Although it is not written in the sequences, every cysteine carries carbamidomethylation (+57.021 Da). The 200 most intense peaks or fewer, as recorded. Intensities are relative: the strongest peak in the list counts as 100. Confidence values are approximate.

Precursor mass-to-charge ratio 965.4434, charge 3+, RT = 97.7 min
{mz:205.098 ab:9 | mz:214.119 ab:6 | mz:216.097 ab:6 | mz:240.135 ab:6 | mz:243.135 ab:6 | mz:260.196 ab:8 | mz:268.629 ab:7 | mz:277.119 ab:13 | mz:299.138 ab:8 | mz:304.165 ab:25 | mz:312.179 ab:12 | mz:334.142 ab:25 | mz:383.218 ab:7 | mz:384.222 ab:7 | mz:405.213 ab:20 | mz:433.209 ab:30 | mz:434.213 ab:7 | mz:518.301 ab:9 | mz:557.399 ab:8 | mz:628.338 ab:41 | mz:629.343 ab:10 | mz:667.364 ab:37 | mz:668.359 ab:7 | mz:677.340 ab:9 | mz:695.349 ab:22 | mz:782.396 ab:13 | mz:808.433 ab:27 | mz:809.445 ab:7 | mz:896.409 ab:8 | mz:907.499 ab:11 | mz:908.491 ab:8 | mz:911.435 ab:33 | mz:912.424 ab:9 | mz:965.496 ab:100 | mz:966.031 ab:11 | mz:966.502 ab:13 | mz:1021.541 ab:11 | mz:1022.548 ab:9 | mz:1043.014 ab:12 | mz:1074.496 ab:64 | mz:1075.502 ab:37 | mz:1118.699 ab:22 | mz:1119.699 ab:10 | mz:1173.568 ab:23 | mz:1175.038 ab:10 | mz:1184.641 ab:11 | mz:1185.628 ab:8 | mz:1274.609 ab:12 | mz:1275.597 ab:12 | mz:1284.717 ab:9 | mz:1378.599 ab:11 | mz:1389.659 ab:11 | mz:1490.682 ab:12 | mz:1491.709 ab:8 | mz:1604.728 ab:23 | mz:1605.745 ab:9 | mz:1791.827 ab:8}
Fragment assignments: y2+ = 312.179, y3+ = 383.218, y6+ = 667.364, y7+ = 782.396, y8+ = 911.435, y9+ = 1074.496, y10+ = 1173.568, y11+ = 1274.609, y12+ = 1389.659, y13+ = 1490.682, y14+ = 1604.728, y21++ = 1175.038, b3+ = 304.165, b4+ = 433.209, a4+ = 405.213, int. GF = 205.098, int. NT = 216.097, int. EI = 243.135, int. FE = 277.119, int. GFE = 334.142, b4+ M+1 = 434.213, y9+ M+1 = 1075.502, y14+ M+1 = 1605.745
Candidate: VGFEIDSVDAAWNTDTVYEDGNLAHR, 99%
Modified residues: none | Theoretical neutral mass: 2893.3155 Da | Mass error: -2.5 ppm | Explained intensity: 48% | Cleavages seen: 14 of 25 | Protein match: Glutamine synthetase (Pden_4462, A1BAI2) | Location: 148-173 | Taxon: Paracoccus denitrificans | Measured neutral mass: 2893.308 Da
Probably co-isolated: LHASAGSALVNPSYYELYADDAYTVGNSGLKPEINR/4 at m/z 964.73, with b8+ = 695.349, b9+ = 808.433, b10+ = 907.499, b11+ = 1021.541, y11+ = 1184.641

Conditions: Biological source: Paracoccus denitrificans PD1222. Sample conditions: strain: PD1222; material: cells; time: mid-exponential phase; extract: SDS lysate, tryptic peptides (SP3). Protein cleavage by trypsin. Source instrument: Q Exactive.